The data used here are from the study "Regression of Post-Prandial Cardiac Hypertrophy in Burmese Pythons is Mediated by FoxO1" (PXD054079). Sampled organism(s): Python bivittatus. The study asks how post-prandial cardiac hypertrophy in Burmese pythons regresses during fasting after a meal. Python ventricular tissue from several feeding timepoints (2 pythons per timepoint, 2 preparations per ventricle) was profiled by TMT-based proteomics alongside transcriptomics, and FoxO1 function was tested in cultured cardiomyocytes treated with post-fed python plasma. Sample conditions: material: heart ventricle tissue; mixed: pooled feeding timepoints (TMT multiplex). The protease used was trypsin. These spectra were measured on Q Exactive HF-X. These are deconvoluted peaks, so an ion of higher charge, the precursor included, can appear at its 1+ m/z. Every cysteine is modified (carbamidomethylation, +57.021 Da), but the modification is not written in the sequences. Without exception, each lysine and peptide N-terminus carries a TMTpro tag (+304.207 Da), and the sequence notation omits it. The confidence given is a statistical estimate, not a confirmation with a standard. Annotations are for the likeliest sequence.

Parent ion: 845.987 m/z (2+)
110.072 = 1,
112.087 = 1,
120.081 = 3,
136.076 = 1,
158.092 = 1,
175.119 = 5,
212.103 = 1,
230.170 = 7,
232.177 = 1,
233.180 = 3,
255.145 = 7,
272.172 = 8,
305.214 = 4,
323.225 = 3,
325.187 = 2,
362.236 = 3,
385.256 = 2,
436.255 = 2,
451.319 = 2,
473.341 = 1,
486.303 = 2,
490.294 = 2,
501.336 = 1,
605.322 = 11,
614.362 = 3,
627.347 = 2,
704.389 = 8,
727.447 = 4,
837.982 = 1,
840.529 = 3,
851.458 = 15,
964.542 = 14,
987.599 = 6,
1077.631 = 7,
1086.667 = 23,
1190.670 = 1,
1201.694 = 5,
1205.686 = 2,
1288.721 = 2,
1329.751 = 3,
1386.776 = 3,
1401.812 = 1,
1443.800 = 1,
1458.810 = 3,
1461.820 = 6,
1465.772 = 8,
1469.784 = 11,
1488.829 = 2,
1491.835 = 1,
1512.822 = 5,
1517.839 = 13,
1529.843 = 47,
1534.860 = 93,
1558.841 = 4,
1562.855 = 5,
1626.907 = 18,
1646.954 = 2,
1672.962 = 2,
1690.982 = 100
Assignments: 175.119 y1, 272.172 y2, 385.256 y3, 486.303 y4, 614.362 y5, 727.447 y6, 840.529 y7, 987.599 y8, 1086.667 y9, 1201.694 y10, 1329.751 y11, 362.236 b1, 490.294 b2, 605.322 b3, 704.389 b4, 851.458 b5, 964.542 b6, 1077.631 b7, 1205.686 b8, 158.092 y1-NH3, 255.145 y2-NH3, 1288.721 b9-H2O, 1401.812 b10-H2O, 1690.982 precursor, 112.087 R-NH3 immonium, 120.081 F immonium, 305.214 whole tag
ID: GQDVFIIQTIPR, probability 90%
Mods: only the fixed ones
Bonds covered: 11 of 11
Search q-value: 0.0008
Protein match: Phosphoribosyl pyrophosphate synthase-associated protein 1 isoform X1 (PRPSAP1, A0A9F2QUQ4)
Location: 84-95
Protein's organism: Python bivittatus
Neutral mass: 1689.959 Da